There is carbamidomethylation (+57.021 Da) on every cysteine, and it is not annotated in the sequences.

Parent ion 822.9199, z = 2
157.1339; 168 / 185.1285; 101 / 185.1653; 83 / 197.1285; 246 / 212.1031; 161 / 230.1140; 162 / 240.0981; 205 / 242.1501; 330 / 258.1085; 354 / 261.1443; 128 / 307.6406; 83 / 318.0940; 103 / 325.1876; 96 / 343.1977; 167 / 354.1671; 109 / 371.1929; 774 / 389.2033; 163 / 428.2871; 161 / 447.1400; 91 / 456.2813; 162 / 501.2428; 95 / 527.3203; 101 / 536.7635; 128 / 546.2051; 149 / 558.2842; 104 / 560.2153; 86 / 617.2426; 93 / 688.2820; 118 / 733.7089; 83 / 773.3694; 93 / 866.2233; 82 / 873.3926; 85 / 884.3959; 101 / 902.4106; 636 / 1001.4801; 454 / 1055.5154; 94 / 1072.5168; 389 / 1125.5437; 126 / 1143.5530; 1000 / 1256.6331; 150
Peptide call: KDVISDDEVAAIQEL
ID confidence: very strong, 99%
Calculated monoisotopic mass: 1643.8254 Da
Error: -0.1 ppm
Matched intensity: 78%
Bonds covered: 9 of 14
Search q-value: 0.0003
From protein: Prolyl 4-hydroxylase subunit alpha-1 (dpy-18, Q10576)
Position in protein: 334-348
Species: Caenorhabditis elegans
Neutral mass: 1643.825 Da
Order not fixed by the main ion series: K1-V3, S5-D7, E14-L15
Ion assignments: 157.1339: internal AI-CO, 185.1285: internal AI, 230.1140: internal QE-CO, 240.0981: internal QE-H2O, 242.1501: internal IQ, 258.1085: internal QE, 261.1443: y2, 318.0940: internal SDD, 325.1876: b3-H2O, 343.1977: b3, 371.1929: y3-H2O, 389.2033: y3, 428.2871: a4, 456.2813: b4, 501.2428: b9²⁺, 536.7635: b10²⁺, 773.3694: b7, 884.3959: b8-H2O, 902.4106: b8, 1001.4801: b9, 1072.5168: b10, 1125.5437: b11-H2O, 1143.5530: b11, 1256.6331: b12

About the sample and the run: Source species: Caenorhabditis elegans. Recorded for this sample: strain: syp-4::ha(ie29); gfp::cosa-1(meIs8); genotype: HA-tagged SYP-4, GFP-tagged COSA-1; material: meiotic nuclei from germline; time: young adult (48 hours after L1); medium: peptone-enriched nematode growth medium with E. coli OP50; treatment: bait: anti-HA antibody (SYP-4::HA); extract: anti-HA immunoprecipitation, in-gel digestion. The proteins underwent chymotrypsin digestion.